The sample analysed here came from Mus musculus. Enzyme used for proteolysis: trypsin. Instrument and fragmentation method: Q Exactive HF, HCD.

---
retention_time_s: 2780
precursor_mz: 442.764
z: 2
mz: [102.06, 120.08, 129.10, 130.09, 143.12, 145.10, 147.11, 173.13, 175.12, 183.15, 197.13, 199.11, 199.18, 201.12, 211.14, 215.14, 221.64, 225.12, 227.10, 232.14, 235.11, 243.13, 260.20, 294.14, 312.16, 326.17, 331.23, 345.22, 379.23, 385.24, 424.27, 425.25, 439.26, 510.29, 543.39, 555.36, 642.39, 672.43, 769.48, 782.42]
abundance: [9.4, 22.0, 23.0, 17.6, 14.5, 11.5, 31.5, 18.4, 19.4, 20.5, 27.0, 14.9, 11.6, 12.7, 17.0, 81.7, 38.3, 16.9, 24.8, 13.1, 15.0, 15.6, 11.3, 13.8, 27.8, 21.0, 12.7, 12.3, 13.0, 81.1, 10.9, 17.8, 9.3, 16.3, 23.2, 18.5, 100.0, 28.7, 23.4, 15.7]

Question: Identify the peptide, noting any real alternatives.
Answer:
1. ELSLPLGR, firm

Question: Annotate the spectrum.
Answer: a1+ at 102.06; y1+ at 175.12; a2+ at 215.14; y4++ at 221.64; b2-H2O+ at 225.12; y2+ at 232.14; b2+ at 243.13; b3-H2O+ at 312.16; y3+ at 345.22; y4-H2O+ at 424.27; y4-NH3+ at 425.25; y5+ at 555.36; y6+ at 642.39
Further peaks fit a co-eluting peptide: LPEVIALK (2+), giving y1+ at 147.11; b2+ at 211.14; y2+ at 260.20; y3+ at 331.23; b4+ at 439.26; y5+ at 543.39; y6+ at 672.43; y7+ at 769.48